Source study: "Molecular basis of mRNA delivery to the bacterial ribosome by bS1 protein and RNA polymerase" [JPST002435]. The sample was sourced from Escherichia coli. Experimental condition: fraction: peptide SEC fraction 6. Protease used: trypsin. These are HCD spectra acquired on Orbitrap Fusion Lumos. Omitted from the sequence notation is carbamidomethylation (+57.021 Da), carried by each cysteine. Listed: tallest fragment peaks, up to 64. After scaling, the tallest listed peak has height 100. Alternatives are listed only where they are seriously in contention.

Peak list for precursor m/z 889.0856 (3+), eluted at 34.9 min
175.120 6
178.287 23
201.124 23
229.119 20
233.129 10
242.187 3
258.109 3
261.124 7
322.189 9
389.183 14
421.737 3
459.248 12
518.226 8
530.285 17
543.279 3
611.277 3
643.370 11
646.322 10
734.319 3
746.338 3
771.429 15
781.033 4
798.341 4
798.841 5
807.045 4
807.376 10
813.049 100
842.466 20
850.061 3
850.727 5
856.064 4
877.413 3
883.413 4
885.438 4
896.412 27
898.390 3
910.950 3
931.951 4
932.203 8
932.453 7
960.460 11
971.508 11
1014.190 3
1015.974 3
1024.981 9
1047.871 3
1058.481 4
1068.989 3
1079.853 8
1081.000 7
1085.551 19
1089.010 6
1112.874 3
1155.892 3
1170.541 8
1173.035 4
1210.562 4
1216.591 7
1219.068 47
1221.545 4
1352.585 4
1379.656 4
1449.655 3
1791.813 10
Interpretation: VEPYQEKPGEEYMNEAQLAHFR, 99%
Modified residues: none
Calculated mass: 2664.2279 Da
Share of listed intensity explained: 76%
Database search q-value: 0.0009
Protein: RNA polymerase-binding transcription factor DksA (dksA, P0ABS3)
Protein positions: 20-41
Order not shown by the fragments: P8-E11
Peak assignments:
175.120 6 y1
178.287 23 ?
201.124 23 a2
229.119 20 b2
233.129 10 int PY-CO
242.187 3 ?
258.109 3 int QE
261.124 7 int PY
322.189 9 y2
389.183 14 int PYQ
421.737 3 y7^2
459.248 12 y3
518.226 8 int EPYQ
530.285 17 y4
543.279 3 y9^2
611.277 3 ?
643.370 11 y5
646.322 10 int PYQEK
734.319 3 ?
746.338 3 b6
771.429 15 y6
781.033 4 ?
798.341 4 ?
798.841 5 ?
807.045 4 ?
807.376 10 ?
813.049 100 y20^3
842.466 20 y7
850.061 3 ?
850.727 5 ?
856.064 4 y21^3
877.413 3 ?
883.413 4 precursor-NH3^3
885.438 4 ?
896.412 27 y15^2
898.390 3 ?
910.950 3 ?
931.951 4 ?
932.203 8 ?
932.453 7 ?
960.460 11 y16^2
971.508 11 y8
1014.190 3 ?
1015.974 3 y17-H2O^2
1024.981 9 y17^2
1047.871 3 ?
1058.481 4 ?
1068.989 3 ?
1079.853 8 ?
1081.000 7 ?
1085.551 19 y9
1089.010 6 y18^2
1112.874 3 ?
1155.892 3 ?
1170.541 8 y19^2
1173.035 4 ?
1210.562 4 y20-NH3^2
1216.591 7 y10
1219.068 47 y20^2
1221.545 4 ?
1352.585 4 ?
1379.656 4 y11
1449.655 3 b12
1791.813 10 y15